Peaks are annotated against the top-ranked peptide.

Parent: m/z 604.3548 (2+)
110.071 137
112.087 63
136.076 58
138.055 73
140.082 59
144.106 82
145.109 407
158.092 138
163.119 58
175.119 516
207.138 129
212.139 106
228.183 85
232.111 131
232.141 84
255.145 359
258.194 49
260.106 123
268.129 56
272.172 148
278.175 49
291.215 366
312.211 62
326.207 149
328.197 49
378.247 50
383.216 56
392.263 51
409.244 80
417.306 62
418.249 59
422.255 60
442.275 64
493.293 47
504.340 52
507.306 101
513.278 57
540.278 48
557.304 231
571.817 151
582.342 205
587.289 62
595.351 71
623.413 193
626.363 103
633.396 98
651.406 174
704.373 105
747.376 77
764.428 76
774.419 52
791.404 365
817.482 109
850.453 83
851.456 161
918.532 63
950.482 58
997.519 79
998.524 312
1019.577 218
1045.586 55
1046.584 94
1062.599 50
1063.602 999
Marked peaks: 175.119 = y1 +R, 272.172 = y2 +P, 557.304 = y5 +PST, 704.373 = y6 +F, 791.404 = y7 +S, 417.306 = b1 +[+144.1021]-K[+144.1021], 504.340 = b2 +S, 651.406 = b3 +F, 418.249 = b5++ +PS, 158.092 = y1-NH3, 255.145 = y2-NH3, 540.278 = y5-NH3, 633.396 = b3-H2O, 817.482 = b5-H2O, 409.244 = b5-H2O++, 918.532 = b6-H2O, 623.413 = a3, 595.351 = parent-H2O++, 112.087 = Imm-R-NH3, 145.109 = cleaved tag
Top hit: [+144.1021]-K[+144.1021]SFPSTPR
Conf.: confident, 99%
Molecular formula: C49[13C]6H90N14[15N]2O14; Calculated mass: 1206.6964 Da; Precursor mass error: -1.2 ppm; Share of listed intensity explained: 39%; Backbone bonds with an ion: 6 of 7; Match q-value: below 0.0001; Order not fixed by the main ion series: P4-S5

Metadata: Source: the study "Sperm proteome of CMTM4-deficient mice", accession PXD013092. Organism(s): Mus musculus. Conditions of this sample: material: sperm; itraq mix: Cmtm4 knockout and wild type. The protease here was trypsin. The instrument was Q Exactive.